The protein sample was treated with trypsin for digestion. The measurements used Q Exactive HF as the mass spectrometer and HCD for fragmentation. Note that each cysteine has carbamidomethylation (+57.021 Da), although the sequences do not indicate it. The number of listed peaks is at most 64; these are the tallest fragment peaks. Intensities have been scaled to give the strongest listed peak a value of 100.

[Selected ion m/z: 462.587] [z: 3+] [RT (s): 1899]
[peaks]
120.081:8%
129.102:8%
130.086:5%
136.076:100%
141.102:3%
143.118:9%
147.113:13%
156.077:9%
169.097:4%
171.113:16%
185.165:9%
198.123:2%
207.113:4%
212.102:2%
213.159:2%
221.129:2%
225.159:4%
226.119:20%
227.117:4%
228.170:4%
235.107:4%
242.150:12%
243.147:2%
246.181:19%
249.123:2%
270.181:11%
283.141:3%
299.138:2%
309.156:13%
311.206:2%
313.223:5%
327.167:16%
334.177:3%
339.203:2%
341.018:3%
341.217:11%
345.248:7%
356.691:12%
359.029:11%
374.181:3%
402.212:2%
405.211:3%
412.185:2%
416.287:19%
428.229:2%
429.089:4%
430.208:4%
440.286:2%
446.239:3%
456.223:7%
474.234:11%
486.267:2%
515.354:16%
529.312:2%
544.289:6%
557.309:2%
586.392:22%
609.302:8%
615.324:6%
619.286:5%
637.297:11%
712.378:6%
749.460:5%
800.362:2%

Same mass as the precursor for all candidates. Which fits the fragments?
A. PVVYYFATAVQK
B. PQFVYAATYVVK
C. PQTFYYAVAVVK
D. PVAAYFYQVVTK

C - PQTFYYAVAVVK. The counts of b and y ions that match are 1 for A, 4 for B, 12 for C and 2 for D.

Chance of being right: 0.99
Fragment annotation:
147.113 y_1
246.181 y_2
345.248 y_3
416.287 y_4
515.354 y_5
586.392 y_6
749.460 y_7
226.119 b_2
327.167 b_3
474.234 b_4
637.297 b_5
800.362 b_6
129.102 y_1-H2O
130.086 y_1-NH3
228.170 y_2-H2O
309.156 b_3-H2O
456.223 b_4-H2O
619.286 b_5-H2O
198.123 a_2
446.239 a_4
609.302 a_5
143.118 int AV-CO
171.113 int AV
207.113 int YA-CO
221.129 int TF-CO
235.107 int YA
242.150 int AVA
249.123 int TF
270.181 int VAV
334.177 int YAV
341.217 int AVAV
405.211 int YAVA
412.185 int TFY
120.081 imm. F
136.076 imm. Y